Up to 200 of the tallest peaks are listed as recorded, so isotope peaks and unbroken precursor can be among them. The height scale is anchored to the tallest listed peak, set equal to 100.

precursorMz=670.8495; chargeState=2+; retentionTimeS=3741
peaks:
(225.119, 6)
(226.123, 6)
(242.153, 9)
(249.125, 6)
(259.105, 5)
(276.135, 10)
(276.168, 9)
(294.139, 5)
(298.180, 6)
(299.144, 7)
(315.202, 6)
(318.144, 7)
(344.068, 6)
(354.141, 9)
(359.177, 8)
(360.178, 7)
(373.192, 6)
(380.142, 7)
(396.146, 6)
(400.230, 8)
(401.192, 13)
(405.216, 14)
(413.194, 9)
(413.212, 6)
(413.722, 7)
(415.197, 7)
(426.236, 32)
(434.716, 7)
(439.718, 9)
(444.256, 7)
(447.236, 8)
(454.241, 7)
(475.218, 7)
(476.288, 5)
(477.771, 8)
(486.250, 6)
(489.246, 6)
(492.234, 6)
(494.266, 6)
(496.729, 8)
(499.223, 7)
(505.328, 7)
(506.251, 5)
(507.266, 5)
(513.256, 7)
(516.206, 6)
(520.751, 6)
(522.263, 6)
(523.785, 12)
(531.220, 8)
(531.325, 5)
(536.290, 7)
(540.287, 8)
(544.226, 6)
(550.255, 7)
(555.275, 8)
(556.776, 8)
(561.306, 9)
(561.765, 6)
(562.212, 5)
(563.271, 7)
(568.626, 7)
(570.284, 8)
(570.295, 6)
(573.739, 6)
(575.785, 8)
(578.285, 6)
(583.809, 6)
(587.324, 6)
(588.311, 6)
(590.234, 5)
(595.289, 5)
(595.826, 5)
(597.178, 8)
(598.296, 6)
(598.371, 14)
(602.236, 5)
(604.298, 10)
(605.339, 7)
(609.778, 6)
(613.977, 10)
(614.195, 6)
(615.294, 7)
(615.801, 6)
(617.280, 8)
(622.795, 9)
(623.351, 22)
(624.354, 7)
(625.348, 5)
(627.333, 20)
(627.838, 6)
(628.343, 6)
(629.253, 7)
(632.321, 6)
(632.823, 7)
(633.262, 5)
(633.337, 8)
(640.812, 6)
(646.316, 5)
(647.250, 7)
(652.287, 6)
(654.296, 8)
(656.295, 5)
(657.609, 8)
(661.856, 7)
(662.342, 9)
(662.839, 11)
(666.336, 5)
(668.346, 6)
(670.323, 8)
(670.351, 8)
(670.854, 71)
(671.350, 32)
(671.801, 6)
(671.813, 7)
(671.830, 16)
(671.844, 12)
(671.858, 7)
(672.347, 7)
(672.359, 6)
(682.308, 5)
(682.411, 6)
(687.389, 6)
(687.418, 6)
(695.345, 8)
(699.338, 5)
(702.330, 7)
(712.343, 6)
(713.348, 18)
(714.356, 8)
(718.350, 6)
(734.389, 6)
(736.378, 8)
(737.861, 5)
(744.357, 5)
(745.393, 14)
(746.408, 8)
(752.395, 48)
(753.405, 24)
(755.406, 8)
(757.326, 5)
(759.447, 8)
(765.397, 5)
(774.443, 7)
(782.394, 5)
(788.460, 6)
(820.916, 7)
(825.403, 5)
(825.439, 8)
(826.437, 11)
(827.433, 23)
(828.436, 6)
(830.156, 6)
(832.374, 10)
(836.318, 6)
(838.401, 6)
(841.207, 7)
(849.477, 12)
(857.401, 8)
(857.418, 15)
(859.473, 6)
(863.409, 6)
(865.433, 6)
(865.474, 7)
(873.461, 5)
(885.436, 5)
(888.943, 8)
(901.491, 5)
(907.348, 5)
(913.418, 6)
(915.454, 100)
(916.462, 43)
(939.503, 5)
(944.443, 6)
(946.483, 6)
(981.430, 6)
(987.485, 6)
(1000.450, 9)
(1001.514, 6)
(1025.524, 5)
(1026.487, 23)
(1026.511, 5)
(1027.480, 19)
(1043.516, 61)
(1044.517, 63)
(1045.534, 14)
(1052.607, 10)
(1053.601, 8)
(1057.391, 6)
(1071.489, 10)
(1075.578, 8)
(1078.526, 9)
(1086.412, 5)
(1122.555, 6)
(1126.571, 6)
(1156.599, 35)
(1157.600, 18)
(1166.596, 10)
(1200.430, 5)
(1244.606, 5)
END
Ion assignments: 276.17: y2 +TR; 476.29: y4 +SL; 623.35: y5 +F; 752.40: y6 +E; 915.45: y7 +Y; 1043.52: y8 +Q; 522.26: y8(2+); 1156.60: y9 +I; 627.33: y10(2+) +P; 298.18: b3 +SPI; 426.24: b4 +Q; 718.35: b6 +YE; 605.34: y5-18; 734.39: y6-18; 1026.49: y8-17; 513.26: y8-18(2+); 570.30: y9-17(2+); 662.34: precursor-17(2+); 405.22: internal IQY; 624.35: y5 M+1; 627.84: y10(2+) M+1; 628.34: y10(2+) M+2; 662.84: precursor-17(2+) M+1; 753.41: y6 M+1; 916.46: y7 M+1; 1044.52: y8 M+1; 1157.60: y9 M+1
Rank 1: SPIQYEFSLTR
P(correct): 99%
Molecular formula: C61H93N15O19
Calculated monoisotopic mass: 1339.6772 Da
Precursor mass error: +5.4 ppm
Intensity explained: 31%
Backbone bonds with an ion: 8 of 10
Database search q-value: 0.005
Protein's organism: Homo sapiens
Precursor neutral mass: 1339.684 Da
Termini: one end was not made by the enzyme
Order not fixed by the main ion series: S8-L9, T10-R11

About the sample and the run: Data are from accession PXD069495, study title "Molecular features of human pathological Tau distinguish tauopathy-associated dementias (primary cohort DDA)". Origin (species): Homo sapiens. Conditions of this sample: material: cerebral cortex; clinical group: chronic traumatic encephalopathy; extract: sarkosyl-insoluble fraction. For digestion, trypsin was used. The mass spectrometer was timsTOF Pro.